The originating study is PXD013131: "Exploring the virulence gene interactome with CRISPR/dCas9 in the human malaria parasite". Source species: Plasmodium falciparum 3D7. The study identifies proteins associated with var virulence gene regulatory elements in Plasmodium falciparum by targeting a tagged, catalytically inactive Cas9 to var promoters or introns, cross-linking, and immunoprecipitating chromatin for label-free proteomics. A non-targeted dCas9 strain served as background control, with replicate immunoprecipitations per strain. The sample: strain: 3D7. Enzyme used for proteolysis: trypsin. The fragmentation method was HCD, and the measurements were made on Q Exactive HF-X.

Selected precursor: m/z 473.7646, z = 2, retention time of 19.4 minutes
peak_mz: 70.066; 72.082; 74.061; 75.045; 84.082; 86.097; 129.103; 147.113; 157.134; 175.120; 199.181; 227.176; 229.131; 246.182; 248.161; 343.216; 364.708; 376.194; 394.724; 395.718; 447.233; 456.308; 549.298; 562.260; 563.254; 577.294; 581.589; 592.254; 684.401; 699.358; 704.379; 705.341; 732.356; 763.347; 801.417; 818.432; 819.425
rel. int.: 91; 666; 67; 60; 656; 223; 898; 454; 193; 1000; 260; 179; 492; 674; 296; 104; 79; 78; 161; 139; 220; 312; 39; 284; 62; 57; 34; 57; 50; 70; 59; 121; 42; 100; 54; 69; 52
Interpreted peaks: 147.113 = y1 +K, 248.161 = y2 +T, 592.254 = y5 +NDD, 705.341 = y6 +I, 818.432 = y7 +L, 699.358 = b6, 129.103 = y1-H2O, 74.061 = immonium T, 84.082 = immonium K-NH3, 86.097 = immonium L/I
Possible sequences: {"KLINDDTK": 0.99}
PTMs: none
Calculated monoisotopic mass: 945.5131 Da
Precursor error: +1.6 ppm
Explained intensity: 34%
Bonds covered: 5 of 7
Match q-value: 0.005
Protein: Merozoite surface protein 1 (MSP1, Q8I0U8)
Measured neutral mass: 945.515 Da
Order taken from the database: N4-D6